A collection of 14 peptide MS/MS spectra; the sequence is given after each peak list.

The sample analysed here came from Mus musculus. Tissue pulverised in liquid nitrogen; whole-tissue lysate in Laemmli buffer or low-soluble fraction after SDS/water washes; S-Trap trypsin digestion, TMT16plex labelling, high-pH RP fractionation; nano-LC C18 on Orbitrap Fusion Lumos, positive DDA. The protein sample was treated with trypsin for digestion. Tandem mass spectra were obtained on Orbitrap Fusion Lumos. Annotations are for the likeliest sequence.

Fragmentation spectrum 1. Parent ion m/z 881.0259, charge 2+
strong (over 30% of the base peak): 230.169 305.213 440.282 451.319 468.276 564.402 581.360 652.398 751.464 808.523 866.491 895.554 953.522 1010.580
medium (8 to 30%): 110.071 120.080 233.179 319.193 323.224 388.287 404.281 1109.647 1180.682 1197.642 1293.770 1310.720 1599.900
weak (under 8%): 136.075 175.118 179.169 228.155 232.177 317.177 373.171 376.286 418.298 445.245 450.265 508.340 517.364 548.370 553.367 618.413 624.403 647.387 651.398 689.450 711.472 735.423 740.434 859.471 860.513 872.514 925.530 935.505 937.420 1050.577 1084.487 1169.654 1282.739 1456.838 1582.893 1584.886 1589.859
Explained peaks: 120.080 [imm F], 136.075 [imm Y], 305.213 [cleaved tag], 373.171 [internal AVDS], 440.282 [a1], 445.245 [internal SPFL], 451.319 [y1], 468.276 [b1], 553.367 [a2], 564.402 [y2], 581.360 [b2], 624.403 [a3], 647.387 [y9^2], 652.398 [b3], 711.472 [y3], 751.464 [b4], 808.523 [y4], 866.491 [b5], 872.514 [p-17^2], 895.554 [y5], 925.530 [a6], 935.505 [b6-18], 953.522 [b6], 1010.580 [y6], 1050.577 [b7], 1109.647 [y7], 1169.654 [a8], 1180.682 [y8], 1197.642 [b8], 1282.739 [a9], 1293.770 [y9], 1310.720 [b9]
Best hit: (+304.21)-YLAVDSPFLK(+304.21) (prob. 0.99)

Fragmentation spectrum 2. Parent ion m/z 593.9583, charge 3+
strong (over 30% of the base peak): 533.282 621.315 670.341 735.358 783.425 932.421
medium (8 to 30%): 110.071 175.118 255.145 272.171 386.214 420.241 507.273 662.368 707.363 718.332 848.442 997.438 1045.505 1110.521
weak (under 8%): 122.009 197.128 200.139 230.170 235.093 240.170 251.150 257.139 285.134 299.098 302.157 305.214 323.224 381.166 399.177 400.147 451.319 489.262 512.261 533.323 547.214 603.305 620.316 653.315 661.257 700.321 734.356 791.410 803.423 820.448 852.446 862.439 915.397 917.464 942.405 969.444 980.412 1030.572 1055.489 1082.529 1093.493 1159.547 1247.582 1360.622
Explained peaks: 110.071 [imm H], 175.118 [y1], 251.150 [internal LH], 255.145 [y2-17], 257.139 [internal HF-28], 272.171 [y2], 285.134 [internal HF], 305.214 [cleaved tag], 386.214 [y3], 399.177 [internal HFN], 400.147 [internal C[+45.9877]LH], 420.241 [b1], 489.262 [b2-18], 507.273 [b2], 512.261 [internal LHFN], 533.282 [y4], 547.214 [internal C[+45.9877]LHF], 603.305 [b3-18], 621.315 [b3], 653.315 [y5-17], 670.341 [y5], 707.363 [a4], 718.332 [b4-17], 735.358 [b4], 783.425 [y6], 820.448 [a5], 848.442 [b5], 915.397 [y7-17], 932.421 [y7], 969.444 [a6], 980.412 [b6-17], 997.438 [b6], 1045.505 [y8], 1082.529 [a7], 1093.493 [b7-17], 1110.521 [b7], 1159.547 [y9], 1247.582 [b8], 1360.622 [y11]
Best hit: [+304.2071]-DSNNLC[+45.9877]LHFNPR (prob. 0.90)

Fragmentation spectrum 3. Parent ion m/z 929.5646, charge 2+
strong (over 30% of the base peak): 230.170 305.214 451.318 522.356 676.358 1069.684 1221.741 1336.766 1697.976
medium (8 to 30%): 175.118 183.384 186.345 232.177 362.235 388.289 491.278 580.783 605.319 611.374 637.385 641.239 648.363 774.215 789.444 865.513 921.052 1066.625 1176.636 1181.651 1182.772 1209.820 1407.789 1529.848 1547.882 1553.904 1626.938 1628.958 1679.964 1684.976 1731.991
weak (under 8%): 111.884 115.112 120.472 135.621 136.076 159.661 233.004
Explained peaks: 305.214 [cleaved tag], 362.235 [b1], 451.318 [y1], 491.278 [b2], 522.356 [y2], 605.319 [b3], 611.374 [b6^2], 637.385 [y3], 648.363 [a4], 676.358 [b4], 789.444 [b5], 921.052 [p-17^2], 1069.684 [y4], 1182.772 [y5], 1221.741 [b6], 1336.766 [b7]
Best hit: (+304.21)-GENALK(+304.21)DAK(+304.21) (prob. 0.99)

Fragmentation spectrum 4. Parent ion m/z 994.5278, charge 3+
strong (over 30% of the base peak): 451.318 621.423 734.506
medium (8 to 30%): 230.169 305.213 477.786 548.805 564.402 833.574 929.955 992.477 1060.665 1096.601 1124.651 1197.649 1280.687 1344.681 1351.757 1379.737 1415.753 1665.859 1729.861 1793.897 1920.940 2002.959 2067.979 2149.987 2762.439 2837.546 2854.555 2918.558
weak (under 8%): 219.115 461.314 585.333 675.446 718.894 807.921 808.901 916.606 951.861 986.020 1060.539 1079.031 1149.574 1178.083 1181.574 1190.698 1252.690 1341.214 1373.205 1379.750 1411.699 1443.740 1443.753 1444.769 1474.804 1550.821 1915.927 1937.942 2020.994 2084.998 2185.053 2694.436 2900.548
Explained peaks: 305.213 [cleaved tag], 451.318 [y1], 461.314 [b1], 548.805 [b7^2], 564.402 [y2], 621.423 [y3], 675.446 [b3], 734.506 [y4], 833.574 [y5], 916.606 [y6-64], 992.477 [b16-18^2], 1060.665 [y8-64], 1096.601 [b7], 1197.649 [b8], 1280.687 [b9-64], 1344.681 [b9], 1379.750 [b10-64], 1415.753 [a10], 1443.753 [b10], 1444.769 [b10 iso1], 1474.804 [y12-64], 1550.821 [b12-64], 1793.897 [b14-64], 2084.998 [b17-64]
Best hit: (+304.21)-RLTGSYNTM(+15.99)VGNNEGSM(+15.99)VLGLK(+304.21) (prob. 0.99)

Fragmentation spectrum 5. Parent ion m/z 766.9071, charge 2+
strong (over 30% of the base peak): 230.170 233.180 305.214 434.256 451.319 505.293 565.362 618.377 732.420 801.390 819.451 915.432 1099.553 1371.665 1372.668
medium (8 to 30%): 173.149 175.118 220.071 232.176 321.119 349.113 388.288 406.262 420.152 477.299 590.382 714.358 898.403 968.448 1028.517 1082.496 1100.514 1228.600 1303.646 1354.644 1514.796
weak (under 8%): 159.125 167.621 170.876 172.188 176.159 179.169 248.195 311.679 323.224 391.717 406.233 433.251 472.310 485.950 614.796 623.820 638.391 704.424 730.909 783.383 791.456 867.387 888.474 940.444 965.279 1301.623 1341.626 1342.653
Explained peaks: 305.214 [cleaved tag], 406.262 [a1], 434.256 [b1], 451.319 [y1], 477.299 [a2], 505.293 [b2], 565.362 [y2], 590.382 [a3], 618.377 [b3], 704.424 [a4], 714.358 [y3], 732.420 [b4], 783.383 [y4-18], 791.456 [a5], 801.390 [y4], 819.451 [b5], 898.403 [y5-17], 915.432 [y5], 968.448 [b6], 1028.517 [y6], 1082.496 [b7], 1099.553 [y7]
Best hit: [+304.2071]-EALNSC[+45.9877]NK[+304.2071] (prob. 0.90)

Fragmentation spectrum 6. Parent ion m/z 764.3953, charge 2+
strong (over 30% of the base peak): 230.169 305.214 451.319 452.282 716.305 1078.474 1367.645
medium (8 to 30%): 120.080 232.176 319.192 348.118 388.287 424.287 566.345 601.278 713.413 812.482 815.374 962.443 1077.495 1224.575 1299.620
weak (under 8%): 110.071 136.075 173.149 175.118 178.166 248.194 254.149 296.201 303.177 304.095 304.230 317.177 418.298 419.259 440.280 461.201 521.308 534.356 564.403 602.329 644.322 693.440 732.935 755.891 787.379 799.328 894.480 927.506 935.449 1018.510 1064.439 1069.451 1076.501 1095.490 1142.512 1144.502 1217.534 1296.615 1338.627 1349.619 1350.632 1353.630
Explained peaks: 120.080 [imm F], 305.214 [cleaved tag], 424.287 [a1], 451.319 [y1], 452.282 [b1], 566.345 [y2], 601.278 [b2], 713.413 [y3], 716.305 [b3], 787.379 [a4], 812.482 [y4], 815.374 [b4], 927.506 [y5], 962.443 [b5], 1076.501 [y6]
Best hit: [+304.2071]-FC[+45.9877]DVFDK[+304.2071] (prob. 0.90)

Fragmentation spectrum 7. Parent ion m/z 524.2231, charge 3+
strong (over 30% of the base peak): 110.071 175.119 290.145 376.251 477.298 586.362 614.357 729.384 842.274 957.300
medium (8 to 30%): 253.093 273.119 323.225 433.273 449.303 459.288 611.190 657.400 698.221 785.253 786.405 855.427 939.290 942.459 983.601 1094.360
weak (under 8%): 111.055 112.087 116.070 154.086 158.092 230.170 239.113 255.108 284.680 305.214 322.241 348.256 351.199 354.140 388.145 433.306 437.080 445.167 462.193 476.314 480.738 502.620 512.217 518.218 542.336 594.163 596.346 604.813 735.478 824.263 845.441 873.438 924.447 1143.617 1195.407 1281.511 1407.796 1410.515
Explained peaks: 110.071 [imm H], 112.087 [imm R-17], 158.092 [y1-17], 175.119 [y1], 239.113 [internal TH], 253.093 [internal HD], 273.119 [y2-17], 290.145 [y2], 305.214 [cleaved tag], 348.256 [a1], 354.140 [internal THD], 376.251 [b1], 388.145 [y3-17], 437.080 [internal C[+45.9877]GDD], 445.167 [y4-17], 449.303 [a2], 459.288 [b2-18], 462.193 [y4], 477.298 [b2], 480.738 [b7^2], 518.218 [p-18^3], 586.362 [a3], 594.163 [y5-17], 596.346 [b3-18], 611.190 [y5], 614.357 [b3], 698.221 [y6], 729.384 [b4], 785.253 [y7], 786.405 [b5], 824.263 [y8-18], 842.274 [y8], 845.441 [a6], 855.427 [b6-18], 873.438 [b6], 939.290 [y9-18], 942.459 [b7-18], 957.300 [y9], 1094.360 [y10], 1195.407 [y11], 1281.511 [b10]
Best hit: [+304.2071]-ATHDGSSC[+45.9877]GDDR (prob. 0.90)

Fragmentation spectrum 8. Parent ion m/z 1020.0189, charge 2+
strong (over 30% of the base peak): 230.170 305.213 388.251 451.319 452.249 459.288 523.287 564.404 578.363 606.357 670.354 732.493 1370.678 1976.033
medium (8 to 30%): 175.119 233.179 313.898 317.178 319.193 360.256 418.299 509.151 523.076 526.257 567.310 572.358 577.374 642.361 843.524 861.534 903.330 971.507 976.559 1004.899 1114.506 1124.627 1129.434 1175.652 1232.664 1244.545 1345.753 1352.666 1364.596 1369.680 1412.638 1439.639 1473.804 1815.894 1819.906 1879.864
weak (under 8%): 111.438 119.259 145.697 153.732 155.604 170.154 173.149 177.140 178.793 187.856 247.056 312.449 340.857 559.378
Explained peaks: 305.213 [cleaved tag], 451.319 [y1], 452.249 [b1], 459.288 [b2-64], 509.151 [internal PC[+45.9877]FD], 523.287 [b2], 564.404 [y2], 606.357 [b3-64], 642.361 [a3], 670.354 [b3], 732.493 [y4], 843.524 [y5-18], 861.534 [y5], 976.559 [y6], 1114.506 [b7-64], 1352.666 [y9-17], 1369.680 [y9]
Best hit: [+304.2071]-M[+15.9949]AFPC[+45.9877]FDEPALK[+304.2071] (prob. 0.90)

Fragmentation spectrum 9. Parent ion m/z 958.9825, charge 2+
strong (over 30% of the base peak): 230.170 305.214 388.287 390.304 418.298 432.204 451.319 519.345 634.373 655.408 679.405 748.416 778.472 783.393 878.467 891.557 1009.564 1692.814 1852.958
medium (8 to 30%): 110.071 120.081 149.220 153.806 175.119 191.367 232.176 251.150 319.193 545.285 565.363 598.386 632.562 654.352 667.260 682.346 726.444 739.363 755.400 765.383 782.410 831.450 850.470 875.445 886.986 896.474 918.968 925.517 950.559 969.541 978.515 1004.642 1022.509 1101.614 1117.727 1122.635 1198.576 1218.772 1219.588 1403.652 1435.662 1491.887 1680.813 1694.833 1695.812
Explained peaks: 120.081 [imm F], 305.214 [cleaved tag], 390.304 [a1], 418.298 [b1], 451.319 [y1], 519.345 [b2], 598.386 [y2], 634.373 [b3], 655.408 [y3], 726.444 [y4], 748.416 [b4], 831.450 [b5-64], 875.445 [y5], 978.515 [b6-64], 1022.509 [y6], 1219.588 [y8-64], 1435.662 [y10-64]
Best hit: [+304.2071]-ITDNM[+15.9949]FC[+45.9877]AGFK[+304.2071] (prob. 0.90)

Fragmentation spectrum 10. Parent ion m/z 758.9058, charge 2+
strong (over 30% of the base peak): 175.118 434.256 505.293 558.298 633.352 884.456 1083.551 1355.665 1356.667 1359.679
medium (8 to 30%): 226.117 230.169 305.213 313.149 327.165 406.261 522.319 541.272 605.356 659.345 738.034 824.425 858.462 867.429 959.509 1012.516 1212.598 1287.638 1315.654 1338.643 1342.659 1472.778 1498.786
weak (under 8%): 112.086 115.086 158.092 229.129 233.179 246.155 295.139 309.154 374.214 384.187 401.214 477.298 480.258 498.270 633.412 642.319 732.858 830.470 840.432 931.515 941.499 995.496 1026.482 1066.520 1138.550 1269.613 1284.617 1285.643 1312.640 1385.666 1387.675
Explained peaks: 112.086 [imm R-17], 158.092 [y1-17], 175.118 [y1], 226.117 [internal QP], 229.129 [y2-17], 246.155 [y2], 295.139 [internal PSQ-18], 305.213 [cleaved tag], 309.154 [internal PQT-18], 313.149 [internal PSQ], 327.165 [internal PQT], 374.214 [y3], 384.187 [internal PSQA], 406.261 [a1], 434.256 [b1], 477.298 [a2], 505.293 [b2], 541.272 [y5-17], 558.298 [y5], 605.356 [a3], 633.352 [b3], 642.319 [y6-17], 659.345 [y6], 830.470 [a5], 858.462 [b5], 867.429 [y8-17], 884.456 [y8], 931.515 [a6], 941.499 [b6-18], 959.509 [b6], 995.496 [y9-17], 1012.516 [y9], 1066.520 [y10-17], 1083.551 [y10]
Best hit: (+304.21)-EAQPQTPSQAR (prob. 0.99)

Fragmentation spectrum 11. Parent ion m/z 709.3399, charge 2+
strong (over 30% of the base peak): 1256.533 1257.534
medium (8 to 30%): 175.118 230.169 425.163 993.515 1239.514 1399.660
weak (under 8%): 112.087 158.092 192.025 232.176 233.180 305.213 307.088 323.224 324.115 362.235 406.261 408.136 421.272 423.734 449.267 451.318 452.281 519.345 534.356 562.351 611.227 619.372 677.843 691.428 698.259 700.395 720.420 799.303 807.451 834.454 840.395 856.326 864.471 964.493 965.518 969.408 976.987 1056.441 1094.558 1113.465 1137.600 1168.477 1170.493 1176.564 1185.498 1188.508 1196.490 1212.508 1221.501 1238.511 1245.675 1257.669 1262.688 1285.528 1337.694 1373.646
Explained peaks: 112.087 [imm R-17], 158.092 [y1-17], 175.118 [y1], 305.213 [cleaved tag], 307.088 [y2-17], 324.115 [y2], 362.235 [b1], 408.136 [y3-17], 421.272 [a2], 425.163 [y3], 449.267 [b2], 534.356 [a3], 562.351 [b3], 611.227 [y5], 619.372 [b4], 698.259 [y6], 720.420 [b5], 799.303 [y7], 807.451 [b6], 856.326 [y8], 864.471 [b7], 965.518 [a8], 969.408 [y9], 993.515 [b8], 1056.441 [y10], 1094.558 [b9]
Best hit: [+304.2071]-GSLGTSGETC[+45.9877]R (prob. 0.90)

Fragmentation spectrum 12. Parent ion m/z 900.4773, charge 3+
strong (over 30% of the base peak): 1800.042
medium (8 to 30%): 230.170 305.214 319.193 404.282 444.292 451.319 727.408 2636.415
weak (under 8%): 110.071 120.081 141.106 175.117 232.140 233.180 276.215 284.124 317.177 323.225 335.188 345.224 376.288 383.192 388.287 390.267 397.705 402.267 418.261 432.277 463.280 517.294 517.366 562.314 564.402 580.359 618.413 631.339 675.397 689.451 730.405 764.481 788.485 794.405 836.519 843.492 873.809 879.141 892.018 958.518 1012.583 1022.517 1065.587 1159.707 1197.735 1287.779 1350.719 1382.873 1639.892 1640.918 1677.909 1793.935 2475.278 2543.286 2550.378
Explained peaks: 175.117 [y1], 232.140 [y2], 305.214 [cleaved tag], 345.224 [y3], 444.292 [y4], 517.294 [b2-64], 580.359 [y8^2], 631.339 [b3-64], 727.408 [y7], 730.405 [b4-64], 794.405 [b4], 843.492 [b5-64], 879.141 [p-64^3], 958.518 [b6-64], 1022.517 [b6], 1159.707 [y8], 1287.779 [y9], 1677.909 [y12]
Best hit: [+304.2071]-M[+15.9949]ENVIDQC[+45.9877]LQK[+304.2071]PADVIGR (prob. 0.90)

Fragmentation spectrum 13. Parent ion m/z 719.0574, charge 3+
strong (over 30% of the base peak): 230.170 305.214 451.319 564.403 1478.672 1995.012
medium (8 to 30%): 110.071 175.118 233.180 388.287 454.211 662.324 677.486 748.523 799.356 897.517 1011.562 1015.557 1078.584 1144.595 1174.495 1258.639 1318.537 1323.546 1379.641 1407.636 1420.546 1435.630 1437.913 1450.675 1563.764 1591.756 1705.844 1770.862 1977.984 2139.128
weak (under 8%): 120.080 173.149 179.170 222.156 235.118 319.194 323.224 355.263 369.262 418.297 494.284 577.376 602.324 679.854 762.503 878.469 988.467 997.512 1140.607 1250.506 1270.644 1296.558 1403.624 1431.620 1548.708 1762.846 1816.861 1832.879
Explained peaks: 305.214 [cleaved tag], 451.319 [y1], 454.211 [b1], 564.403 [y2], 677.486 [y3], 748.523 [y4], 897.517 [y5], 1011.562 [y6], 1015.557 [b3], 1140.607 [y7], 1144.595 [b4], 1258.639 [b5], 1379.641 [a6], 1407.636 [b6], 1450.675 [a7], 1478.672 [b7], 1563.764 [a8], 1591.756 [b8]
Best hit: [+304.2071]-C[+45.9877]K[+304.2071]EENC[+45.9877]AILK[+304.2071] (prob. 0.90)

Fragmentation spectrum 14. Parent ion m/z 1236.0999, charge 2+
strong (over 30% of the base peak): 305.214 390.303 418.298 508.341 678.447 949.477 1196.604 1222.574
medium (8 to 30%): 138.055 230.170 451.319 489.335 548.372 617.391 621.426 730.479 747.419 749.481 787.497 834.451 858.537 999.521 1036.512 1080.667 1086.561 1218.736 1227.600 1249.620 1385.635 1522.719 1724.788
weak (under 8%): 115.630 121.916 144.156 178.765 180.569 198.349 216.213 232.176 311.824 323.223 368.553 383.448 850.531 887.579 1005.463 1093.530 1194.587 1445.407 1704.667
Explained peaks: 305.214 [cleaved tag], 390.303 [a1], 418.298 [b1], 451.319 [y1], 489.335 [b2], 508.341 [y2], 621.426 [y3], 678.447 [y4], 747.419 [b4], 749.481 [y5], 834.451 [b5], 850.531 [y6], 949.477 [b6], 999.521 [y7], 1036.512 [b7], 1086.561 [y8], 1093.530 [b8], 1194.587 [a9], 1222.574 [b9], 1249.620 [y9], 1385.635 [b10], 1522.719 [y12], 1724.788 [y14]
Best hit: [+304.2071]-IAEESDSGEYSC[+45.9877]TAGIGK[+304.2071] (prob. 0.90)